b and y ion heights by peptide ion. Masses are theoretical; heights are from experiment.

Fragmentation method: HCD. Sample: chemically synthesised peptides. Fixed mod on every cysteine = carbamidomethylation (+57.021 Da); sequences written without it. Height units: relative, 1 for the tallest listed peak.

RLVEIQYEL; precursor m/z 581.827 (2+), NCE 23
[
132.102; 0.13 = y1
261.145; 0.11 = y2
270.192; 0.01 = b2
306.197; 0.03 = b5++
369.261; 0.06 = b3
370.227; 0.16 = b6++
424.208; 0.14 = y3
451.758; 0.25 = b7++
498.303; 0.10 = b4
516.280; 0.18 = b8++
552.266; 0.04 = y4
611.388; 0.28 = b5
665.350; 0.01 = y5
739.446; 1.00 = b6
794.393; 0.01 = y6
902.509; 0.59 = b7
1031.552; 0.33 = b8
]

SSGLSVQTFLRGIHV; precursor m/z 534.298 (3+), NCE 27
[
118.086; 0.01 = y1
175.071; 0.25 = b2
232.093; 0.13 = b3
255.145; 0.12 = y2
345.177; 0.06 = b4
347.722; 0.01 = y6++
368.229; 0.01 = y3
421.256; 0.01 = y7++
425.251; 0.02 = y4
432.209; 0.02 = b5
471.780; 0.03 = y8++
535.809; 0.16 = y9++
581.352; 0.02 = y5
585.343; 0.20 = y10++
628.859; 1.00 = y11++
685.401; 0.17 = y12++
694.436; 0.02 = y6
713.912; 0.87 = y13++
742.404; 0.01 = b14++
757.428; 0.10 = y14++
841.504; 0.03 = y7
942.552; 0.04 = y8
1070.611; 0.03 = y9
]

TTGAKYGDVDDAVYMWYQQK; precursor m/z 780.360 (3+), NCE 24
[
147.113; 0.12 = y1
203.103; 0.21 = b2
260.124; 0.01 = b3
275.171; 0.11 = y2
331.161; 0.04 = b4
376.690; 0.03 = y5++
403.230; 0.20 = y3
442.210; 0.08 = y6++
447.222; 0.02 = b9++
459.256; 0.04 = b5
504.735; 0.03 = b10++
523.742; 0.24 = y7++
562.249; 0.74 = b11++
566.293; 0.52 = y4
573.276; 0.04 = y8++
597.767; 0.80 = b12++
622.320; 0.04 = b6
647.302; 0.33 = b13++
728.833; 0.15 = b14++
752.373; 0.85 = y5
794.353; 0.11 = b15++
794.368; 0.11 = b8
883.413; 0.62 = y6
887.393; 0.05 = b16++
893.436; 0.08 = b9
968.925; 0.02 = b17++
1008.463; 0.05 = b10
1046.476; 1.00 = y7
1068.988; 0.04 = y18++
1096.983; 0.01 = b19++
1123.490; 0.09 = b11
1145.545; 0.16 = y8
1194.527; 0.41 = b12
1216.582; 0.02 = y9
1293.596; 0.27 = b13
1331.609; 0.02 = y10
1456.659; 0.05 = b14
1587.700; 0.04 = b15
]

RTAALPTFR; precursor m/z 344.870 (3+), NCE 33
[
175.119; 0.26 = y1
258.156; 0.02 = b2
260.648; 0.12 = y4++
322.187; 0.12 = y2
329.193; 0.21 = b3
400.230; 1.00 = b4
423.235; 0.36 = y3
513.314; 0.12 = b5
520.288; 0.53 = y4
633.372; 0.01 = y5
]

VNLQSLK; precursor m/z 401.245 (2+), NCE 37
[
147.113; 0.83 = y1
214.119; 0.51 = b2
260.197; 0.48 = y2
327.203; 0.09 = b3
347.229; 1.00 = y3
475.287; 0.34 = y4
588.372; 0.48 = y5
702.414; 0.56 = y6
]

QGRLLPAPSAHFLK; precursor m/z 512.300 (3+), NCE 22
[
147.113; 0.04 = y1
284.682; 0.10 = b5++
333.208; 0.34 = b6++
368.727; 0.53 = b7++
400.227; 1.00 = y7++
407.265; 0.02 = y3
417.253; 0.04 = b8++
435.745; 0.02 = y8++
484.272; 0.29 = y9++
496.288; 0.02 = b10++
544.324; 0.04 = y4
564.817; 0.14 = b11++
568.357; 0.30 = b5
615.361; 0.05 = y5
638.352; 0.03 = b12++
694.893; 0.08 = b13++
702.393; 0.14 = y6
736.446; 0.60 = b7
799.446; 0.75 = y7
870.483; 0.08 = y8
967.536; 0.09 = y9
]

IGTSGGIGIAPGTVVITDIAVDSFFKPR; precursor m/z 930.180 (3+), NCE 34
[
171.113; 0.32 = b2
175.119; 0.47 = y1
272.172; 0.43 = y2
400.267; 0.24 = y3
473.235; 0.15 = b6
533.788; 0.12 = y9++
547.335; 0.12 = y4
586.320; 0.20 = b7
643.341; 0.16 = b8
694.404; 0.15 = y5
698.367; 0.24 = y12++
756.425; 0.24 = b9
781.436; 0.75 = y6
804.443; 0.10 = y14++
827.462; 0.37 = b10
896.462; 0.54 = y7
981.536; 0.81 = b12
981.538; 0.81 = y18++
995.531; 0.44 = y8
1017.057; 0.19 = y19++
1066.568; 1.00 = y9
1082.584; 0.14 = b13
1179.652; 0.46 = y10
1181.652; 0.19 = b14
1294.679; 0.36 = y11
1395.727; 0.76 = y12
1508.811; 0.52 = y13
1607.879; 0.30 = y14
1609.880; 0.12 = b18
]

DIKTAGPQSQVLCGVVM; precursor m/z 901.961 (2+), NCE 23
[
150.058; 0.03 = y1
229.118; 0.01 = b2
249.127; 0.34 = y2
348.195; 0.01 = y3
357.213; 0.04 = b3
405.217; 0.05 = y4
406.219; 0.01 = b8++
458.261; 0.04 = b4
513.764; 0.01 = b10++
529.298; 0.14 = b5
563.299; 0.03 = b11++
565.247; 0.15 = y5
586.320; 0.07 = b6
619.841; 0.02 = b12++
678.331; 0.10 = y6
683.372; 0.02 = b7
699.856; 0.07 = b13++
728.367; 0.26 = b14++
777.400; 0.03 = y7
777.901; 1.00 = b15++
787.905; 0.05 = y15++
811.431; 0.06 = b8
827.435; 0.61 = b16++
844.447; 0.01 = y16++
898.463; 0.03 = b9
905.458; 0.02 = y8
992.490; 0.02 = y9
1026.521; 0.05 = b10
1125.590; 0.11 = b11
1217.602; 0.03 = y11
1238.674; 0.10 = b12
1274.623; 0.03 = y12
1345.660; 0.01 = y13
1398.705; 0.01 = b13
]

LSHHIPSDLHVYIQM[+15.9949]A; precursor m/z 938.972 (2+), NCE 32
[
237.090; 0.27 = y2
338.182; 0.31 = b3
365.149; 0.08 = y3
475.241; 1.00 = b4
569.294; 0.37 = b10++
588.325; 0.99 = b5
618.828; 0.34 = b11++
700.359; 0.34 = b12++
756.902; 0.12 = b13++
887.437; 0.11 = b8
1000.521; 0.11 = b9
1137.580; 0.11 = b10
1236.648; 0.12 = b11
1289.620; 0.40 = y11
1402.703; 0.09 = y12
]

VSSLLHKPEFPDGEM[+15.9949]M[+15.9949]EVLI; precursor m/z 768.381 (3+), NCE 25
[
132.102; 0.15 = y1
187.108; 0.02 = b2
245.186; 0.54 = y2
274.140; 0.01 = b3
344.254; 0.01 = y3
383.235; 0.01 = b7++
387.224; 0.01 = b4
496.282; 0.01 = b9++
500.308; 0.03 = b5
569.816; 0.05 = b10++
618.343; 0.01 = b11++
637.367; 0.06 = b6
675.856; 0.04 = b12++
704.367; 0.01 = b13++
765.462; 0.07 = b7
768.888; 0.14 = b14++
833.889; 0.04 = y14++
842.406; 0.38 = b15++
915.924; 0.23 = b16++
980.445; 0.93 = b17++
991.557; 0.02 = b9
1029.979; 1.00 = b18++
1086.521; 0.24 = b19++
1138.625; 0.05 = b10
1165.512; 0.01 = y10
1350.705; 0.04 = b12
1536.769; 0.01 = b14
]

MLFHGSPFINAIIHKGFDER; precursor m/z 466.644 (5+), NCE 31
[
175.119; 0.24 = y1
245.132; 0.16 = b2
296.816; 0.03 = y7+++
304.162; 1.00 = y2
337.160; 0.03 = b6++
376.190; 0.03 = y6++
385.686; 0.10 = b7++
444.720; 0.62 = y7++
501.262; 0.47 = y8++
557.804; 0.12 = y9++
566.257; 0.03 = y4
586.281; 0.04 = b5
593.322; 0.24 = y10++
623.278; 0.77 = y5
650.344; 0.27 = y11++
673.313; 0.37 = b6
706.886; 0.09 = y12++
751.373; 0.82 = y6
888.432; 0.34 = y7
917.434; 0.36 = b8
1001.516; 0.19 = y8
1030.518; 0.04 = b9
]